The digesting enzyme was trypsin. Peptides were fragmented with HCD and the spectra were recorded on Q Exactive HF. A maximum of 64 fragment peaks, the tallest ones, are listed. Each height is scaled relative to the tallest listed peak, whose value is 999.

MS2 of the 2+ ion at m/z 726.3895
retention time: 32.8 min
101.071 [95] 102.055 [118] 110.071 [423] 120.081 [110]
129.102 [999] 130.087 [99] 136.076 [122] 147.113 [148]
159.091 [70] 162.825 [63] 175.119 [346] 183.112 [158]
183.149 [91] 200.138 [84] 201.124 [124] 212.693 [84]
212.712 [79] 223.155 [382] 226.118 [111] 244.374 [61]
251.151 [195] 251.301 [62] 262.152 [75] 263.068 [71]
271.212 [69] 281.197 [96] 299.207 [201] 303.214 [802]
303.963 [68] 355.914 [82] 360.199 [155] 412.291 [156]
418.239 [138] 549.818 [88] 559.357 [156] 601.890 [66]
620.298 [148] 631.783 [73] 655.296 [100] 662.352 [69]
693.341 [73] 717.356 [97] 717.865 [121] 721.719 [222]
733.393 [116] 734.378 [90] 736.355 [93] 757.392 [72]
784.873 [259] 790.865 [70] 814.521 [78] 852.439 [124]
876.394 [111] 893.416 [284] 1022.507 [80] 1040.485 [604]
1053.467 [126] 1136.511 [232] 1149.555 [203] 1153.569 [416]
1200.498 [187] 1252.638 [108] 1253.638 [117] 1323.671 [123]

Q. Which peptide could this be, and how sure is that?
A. KAVLFC[Carbamidomethyl]LSDDKR
P(correct): 99%

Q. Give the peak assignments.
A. 175.119: y1, 303.214: y2, 418.239: y3, 620.298: y5, 733.393: y6, 893.416: y7, 1040.485: y8, 1153.569: y9, 1252.638: y10, 1323.671: y11, 200.138: b2, 299.207: b3, 412.291: b4, 559.357: b5, 360.199: b6++, 1149.555: b10, 876.394: y7-NH3, 183.112: b2-NH3, 281.197: b3-H2O, 271.212: a3, 717.865: precursor-NH3++, 201.124: internal LS, 120.081: imm F, 1253.638: y10 13C